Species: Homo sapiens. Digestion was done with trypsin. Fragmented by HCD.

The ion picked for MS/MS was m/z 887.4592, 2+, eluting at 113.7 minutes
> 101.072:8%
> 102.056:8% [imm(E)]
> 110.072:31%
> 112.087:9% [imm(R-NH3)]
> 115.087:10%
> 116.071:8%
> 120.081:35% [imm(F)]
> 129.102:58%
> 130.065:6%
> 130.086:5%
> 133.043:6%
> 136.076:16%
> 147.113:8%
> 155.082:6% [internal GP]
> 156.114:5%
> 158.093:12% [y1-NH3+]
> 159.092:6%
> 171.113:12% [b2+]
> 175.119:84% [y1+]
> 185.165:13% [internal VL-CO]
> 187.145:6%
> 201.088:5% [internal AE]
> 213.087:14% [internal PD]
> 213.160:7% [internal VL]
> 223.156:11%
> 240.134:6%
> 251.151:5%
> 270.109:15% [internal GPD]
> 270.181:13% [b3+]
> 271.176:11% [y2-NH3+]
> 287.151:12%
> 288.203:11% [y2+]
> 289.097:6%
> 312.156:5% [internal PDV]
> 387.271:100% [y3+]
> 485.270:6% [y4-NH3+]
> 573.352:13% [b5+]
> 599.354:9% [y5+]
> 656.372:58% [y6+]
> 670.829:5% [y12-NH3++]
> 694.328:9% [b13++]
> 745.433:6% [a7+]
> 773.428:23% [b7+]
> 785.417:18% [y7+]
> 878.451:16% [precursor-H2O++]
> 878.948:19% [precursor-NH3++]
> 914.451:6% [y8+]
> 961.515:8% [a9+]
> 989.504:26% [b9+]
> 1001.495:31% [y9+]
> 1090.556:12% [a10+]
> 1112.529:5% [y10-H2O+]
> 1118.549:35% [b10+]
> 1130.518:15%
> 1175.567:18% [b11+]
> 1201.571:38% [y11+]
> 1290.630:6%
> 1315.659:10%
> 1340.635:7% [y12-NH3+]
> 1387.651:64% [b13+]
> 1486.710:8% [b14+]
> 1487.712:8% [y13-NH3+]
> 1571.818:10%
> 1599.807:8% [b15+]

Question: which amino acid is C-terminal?
R = arginine.

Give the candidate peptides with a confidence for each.
  LGVFRAESEEGPDVLR (prob. 0.99)

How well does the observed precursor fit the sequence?
Theoretical m/z 887.4601; mass error -1.1 ppm.

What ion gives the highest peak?
m/z 387.271 is assigned as y3+, that is, the last 3 residues (VLR), charge 1+.

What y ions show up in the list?
y1, y2, y3, y5, y6, y7, y8, y9 and y11.